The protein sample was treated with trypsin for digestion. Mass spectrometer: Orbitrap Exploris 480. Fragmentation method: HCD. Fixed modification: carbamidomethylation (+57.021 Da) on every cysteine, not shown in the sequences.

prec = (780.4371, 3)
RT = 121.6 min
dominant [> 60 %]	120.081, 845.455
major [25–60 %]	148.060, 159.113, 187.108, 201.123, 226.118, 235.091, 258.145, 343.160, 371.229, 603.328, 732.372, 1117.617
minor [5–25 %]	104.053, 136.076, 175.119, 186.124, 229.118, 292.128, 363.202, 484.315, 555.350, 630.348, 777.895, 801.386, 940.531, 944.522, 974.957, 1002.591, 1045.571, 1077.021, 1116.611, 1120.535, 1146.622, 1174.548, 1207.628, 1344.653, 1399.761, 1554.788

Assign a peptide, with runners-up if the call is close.
- SAVLLAGLNTPGVTTVIEPVMTR (confidence 98%)

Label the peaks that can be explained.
[(175.119, "y_1"), (603.328, "y_5"), (732.372, "y_6"), (845.455, "y_7"), (944.522, "y_8"), (1045.571, "y_9"), (1146.622, "y_10"), (1399.761, "y_13"), (258.145, "b_3"), (371.229, "b_4"), (484.315, "b_5"), (555.350, "b_6"), (201.123, "internal VT"), (104.053, "M immonium")]

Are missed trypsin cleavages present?
Zero.

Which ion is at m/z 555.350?
You are looking at b_6 at m/z 555.350, which corresponds to the first 6 residues (SAVLLA), charge 1+.

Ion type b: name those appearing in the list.
b3, b4, b5 and b6.